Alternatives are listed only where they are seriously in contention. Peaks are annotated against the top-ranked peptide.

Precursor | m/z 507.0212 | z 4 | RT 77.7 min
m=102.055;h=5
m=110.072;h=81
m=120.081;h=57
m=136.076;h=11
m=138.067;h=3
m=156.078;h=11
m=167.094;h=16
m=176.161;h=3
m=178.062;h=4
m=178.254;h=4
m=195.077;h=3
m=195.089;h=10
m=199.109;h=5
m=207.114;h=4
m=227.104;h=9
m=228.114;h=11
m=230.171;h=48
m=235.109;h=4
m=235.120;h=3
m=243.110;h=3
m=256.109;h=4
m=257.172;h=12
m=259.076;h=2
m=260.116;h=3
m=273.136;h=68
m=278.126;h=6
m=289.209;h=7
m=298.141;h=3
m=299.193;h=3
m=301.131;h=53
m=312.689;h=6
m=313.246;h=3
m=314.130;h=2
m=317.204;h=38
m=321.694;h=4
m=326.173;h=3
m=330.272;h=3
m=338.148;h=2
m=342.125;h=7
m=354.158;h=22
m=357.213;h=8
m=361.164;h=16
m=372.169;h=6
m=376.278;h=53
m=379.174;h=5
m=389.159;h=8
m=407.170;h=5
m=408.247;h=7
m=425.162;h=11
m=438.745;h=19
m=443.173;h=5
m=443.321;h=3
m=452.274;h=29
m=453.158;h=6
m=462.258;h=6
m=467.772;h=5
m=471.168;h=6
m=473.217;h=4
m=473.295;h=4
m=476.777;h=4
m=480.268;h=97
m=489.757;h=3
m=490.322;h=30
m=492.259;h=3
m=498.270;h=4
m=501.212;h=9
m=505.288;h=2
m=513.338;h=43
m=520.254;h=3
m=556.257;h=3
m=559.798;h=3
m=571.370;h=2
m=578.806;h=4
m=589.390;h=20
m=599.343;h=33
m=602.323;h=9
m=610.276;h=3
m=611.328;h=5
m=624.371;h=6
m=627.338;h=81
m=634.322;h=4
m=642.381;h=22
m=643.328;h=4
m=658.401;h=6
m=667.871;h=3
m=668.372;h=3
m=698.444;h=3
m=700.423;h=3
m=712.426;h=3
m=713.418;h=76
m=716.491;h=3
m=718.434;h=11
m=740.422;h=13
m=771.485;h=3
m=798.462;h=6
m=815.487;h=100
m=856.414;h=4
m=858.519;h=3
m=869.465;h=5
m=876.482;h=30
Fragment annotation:
mz,ion
376.278,y1 +K(tmt)
490.322,y2 +N
589.390,y3 +V
718.434,y4 +E
815.487,y5 +P
408.247,y5++
476.777,y6++ +H
505.288,y7++ +G
578.806,y8++ +M(ox)
643.328,y9++ +E
317.204,b1 +(tmt)-S
480.268,b2 +Y
627.338,b3 +F
740.422,b4 +L
869.465,b5 +E
473.295,y2-NH3
700.423,y4-H2O
798.462,y5-NH3
467.772,y6-H2O++
611.328,y9-CH4SO++
634.322,y9-H2O++
462.258,b2-H2O
289.209,a1
452.274,a2
599.343,a3
712.426,a4
167.094,internal GH-CO
195.089,internal GH
199.109,internal PE-CO
227.104,internal PE
235.120,internal HP
326.173,internal PEV
342.125,internal M(ox)GH
471.168,internal EM(ox)GH
102.055,imm E
110.072,imm H
120.081,imm F
136.076,imm Y
230.171,tag ion
Matches:
  (tmt)-SYFLEM(ox)GHPEVNK(tmt)	near certain
Modified residues: a TMT 6/10/11-plex tag on the N-terminus, oxidation on M6 and a TMT 6/10/11-plex tag on K13
Theoretical neutral mass: 2024.0443 Da
Backbone bonds with an ion: 12 of 12
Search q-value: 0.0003
Taxon: Desulfitobacterium hafniense
Order not fixed by the main ion series: none

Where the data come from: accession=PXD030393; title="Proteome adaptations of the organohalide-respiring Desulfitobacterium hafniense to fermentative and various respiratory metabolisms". Species sampled: Desulfitobacterium hafniense DCB-2. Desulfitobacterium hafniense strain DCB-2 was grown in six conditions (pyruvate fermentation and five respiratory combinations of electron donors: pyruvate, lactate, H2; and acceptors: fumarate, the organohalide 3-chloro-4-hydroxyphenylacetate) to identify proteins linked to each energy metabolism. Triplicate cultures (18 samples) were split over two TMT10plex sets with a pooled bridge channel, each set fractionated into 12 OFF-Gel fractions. Cell pellets sonicated, SDS-solubilised, FASP digestion with Lys-C/trypsin, TMT10plex labelling, pooled, OFF-Gel fractionation into 12 fractions; nano RP C18 LC on Orbitrap Fusion Lumos, top-speed DDA with HCD. The sample: strain: DCB-2; material: cells; extract: OFF-Gel peptide fraction; fraction: 05. Proteolytic enzyme: trypsin. Instrument: Orbitrap Fusion Lumos, HCD.